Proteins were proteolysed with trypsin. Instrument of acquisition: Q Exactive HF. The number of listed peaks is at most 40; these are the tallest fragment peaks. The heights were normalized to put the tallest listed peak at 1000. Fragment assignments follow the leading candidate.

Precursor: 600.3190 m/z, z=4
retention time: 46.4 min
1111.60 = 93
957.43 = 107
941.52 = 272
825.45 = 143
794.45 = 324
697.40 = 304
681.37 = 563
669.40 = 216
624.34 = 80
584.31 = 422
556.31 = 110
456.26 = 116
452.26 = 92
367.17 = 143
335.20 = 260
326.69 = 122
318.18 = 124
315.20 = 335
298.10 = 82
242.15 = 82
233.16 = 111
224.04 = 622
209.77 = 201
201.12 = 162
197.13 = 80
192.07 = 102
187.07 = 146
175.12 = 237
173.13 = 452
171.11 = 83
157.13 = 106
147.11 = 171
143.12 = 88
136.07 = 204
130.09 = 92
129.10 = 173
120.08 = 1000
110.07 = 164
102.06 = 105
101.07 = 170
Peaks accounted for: 101.07 = imm(Q); 102.06 = imm(E); 110.07 = imm(H); 120.08 = imm(F); 129.10 = y1-H2O; 130.09 = y1-NH3; 143.12 = internal-GL-CO; 147.11 = y1; 157.13 = a2; 171.11 = internal-GL; 187.07 = internal-EG; 201.12 = y2-NH3; 242.15 = internal-QL; 315.20 = y3; 318.18 = internal-FGL; 367.17 = internal-GTAH; 452.26 = y4; 456.26 = b4; 556.31 = y11^2; 584.31 = b5; 624.34 = y6; 669.40 = a6; 681.37 = y7; 697.40 = b6; 794.45 = y8; 825.45 = b7; 941.52 = y9
Best match: ALRDQLQEGEFGLFLGTAHPAK (confidence 0.99)
Formula: C108H168N30O32; Intensity explained: 68%; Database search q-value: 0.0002; Order not shown by the fragments: A1-D4, E8-F11, G12-L13, T17-A18, P20-A21